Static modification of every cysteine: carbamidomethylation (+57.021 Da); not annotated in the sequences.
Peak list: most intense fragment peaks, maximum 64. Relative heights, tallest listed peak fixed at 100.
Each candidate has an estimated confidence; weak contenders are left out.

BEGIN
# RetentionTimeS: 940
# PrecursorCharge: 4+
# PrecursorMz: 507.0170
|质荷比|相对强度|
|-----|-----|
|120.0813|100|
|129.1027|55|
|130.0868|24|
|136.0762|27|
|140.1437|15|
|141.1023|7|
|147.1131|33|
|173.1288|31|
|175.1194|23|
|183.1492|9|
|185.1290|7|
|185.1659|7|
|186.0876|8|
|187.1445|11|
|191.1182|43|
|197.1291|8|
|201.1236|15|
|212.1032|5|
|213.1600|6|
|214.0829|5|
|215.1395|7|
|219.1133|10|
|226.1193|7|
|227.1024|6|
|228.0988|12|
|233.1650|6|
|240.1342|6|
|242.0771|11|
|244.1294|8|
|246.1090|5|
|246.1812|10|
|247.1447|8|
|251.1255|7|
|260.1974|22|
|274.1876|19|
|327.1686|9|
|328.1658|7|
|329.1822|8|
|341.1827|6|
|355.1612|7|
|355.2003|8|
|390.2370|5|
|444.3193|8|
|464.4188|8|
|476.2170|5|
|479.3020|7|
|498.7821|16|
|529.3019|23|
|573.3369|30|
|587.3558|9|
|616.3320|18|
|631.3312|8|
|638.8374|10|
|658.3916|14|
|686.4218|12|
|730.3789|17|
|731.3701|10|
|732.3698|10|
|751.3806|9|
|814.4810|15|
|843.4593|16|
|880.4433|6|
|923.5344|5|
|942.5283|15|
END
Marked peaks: y1 +K (147.1131), y2 +L (260.1974), y3^2 +L (187.1445), y4 +A (444.3193), y8 (923.5344), b2 +KD (244.1294), y1-H2O (129.1027), y1-NH3 (130.0868), b2-H2O (226.1193), b2-NH3 (227.1024), b4-H2O (476.2170), imm. Y (136.0762)
Putative peptide: KDYSADTLAHHNDIALLK (0.90)
Molecular formula: C89H141N25O29 | Precursor mass error: +3.1 ppm | Taxon: Homo sapiens | Peptide ends: one end was not made by the enzyme | Order not fixed by the main ion series: K1-D2, Y3-H10, H11-I14

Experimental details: The sample was prepared from Homo sapiens. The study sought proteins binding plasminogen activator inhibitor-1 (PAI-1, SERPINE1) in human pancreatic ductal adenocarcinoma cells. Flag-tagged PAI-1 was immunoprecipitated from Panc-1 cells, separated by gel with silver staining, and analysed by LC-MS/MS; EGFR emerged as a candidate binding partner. Sample details: strain: Panc-1; material: pancreatic ductal adenocarcinoma cells; treatment: pull-down with bait Flag-PAI-1; extract: anti-Flag immunoprecipitate. Proteolysis: trypsin. Acquisition: HCD on Q Exactive Plus.